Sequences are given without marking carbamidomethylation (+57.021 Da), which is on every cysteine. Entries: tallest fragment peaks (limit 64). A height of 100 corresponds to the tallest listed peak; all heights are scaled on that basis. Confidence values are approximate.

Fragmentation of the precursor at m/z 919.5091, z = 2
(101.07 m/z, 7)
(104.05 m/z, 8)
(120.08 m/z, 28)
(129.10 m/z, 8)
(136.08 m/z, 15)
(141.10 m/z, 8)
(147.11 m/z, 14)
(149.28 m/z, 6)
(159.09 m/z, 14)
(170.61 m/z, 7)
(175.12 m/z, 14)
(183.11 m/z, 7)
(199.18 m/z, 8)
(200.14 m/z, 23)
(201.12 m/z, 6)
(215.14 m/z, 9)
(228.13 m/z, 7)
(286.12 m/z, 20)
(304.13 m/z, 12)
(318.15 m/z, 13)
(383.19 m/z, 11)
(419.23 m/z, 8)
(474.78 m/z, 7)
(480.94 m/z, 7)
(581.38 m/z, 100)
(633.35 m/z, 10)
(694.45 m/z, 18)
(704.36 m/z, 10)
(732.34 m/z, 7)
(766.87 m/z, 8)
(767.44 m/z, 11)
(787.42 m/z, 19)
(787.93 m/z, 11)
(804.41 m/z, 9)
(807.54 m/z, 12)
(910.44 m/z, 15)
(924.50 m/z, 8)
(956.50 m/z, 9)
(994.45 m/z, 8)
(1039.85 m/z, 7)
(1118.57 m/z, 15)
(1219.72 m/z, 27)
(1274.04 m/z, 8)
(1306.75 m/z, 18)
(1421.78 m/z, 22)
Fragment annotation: 104.05 -> imm. M; 175.12 -> y1; 286.12 -> b3-H2O; 304.13 -> b3; 581.38 -> y5; 694.45 -> y6; 807.54 -> y7; 1219.72 -> y11; 1306.75 -> y12; 1421.78 -> y13
What it could be:
#1 MTALDSPSDLLLPPLVR 99%
Modified residues: none
Chemical formula: C82H140N20O25S
Bonds covered: 8 of 16
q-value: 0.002
Residues the ladder does not order: M1-A3, P7-L10, P13-V16

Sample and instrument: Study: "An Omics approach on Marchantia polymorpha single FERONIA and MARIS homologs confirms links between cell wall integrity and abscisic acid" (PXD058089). The sample is from Marchantia polymorpha. Proteins were digested with trypsin. The mass spectrometer used was Q Exactive Plus, with HCD as the fragmentation method.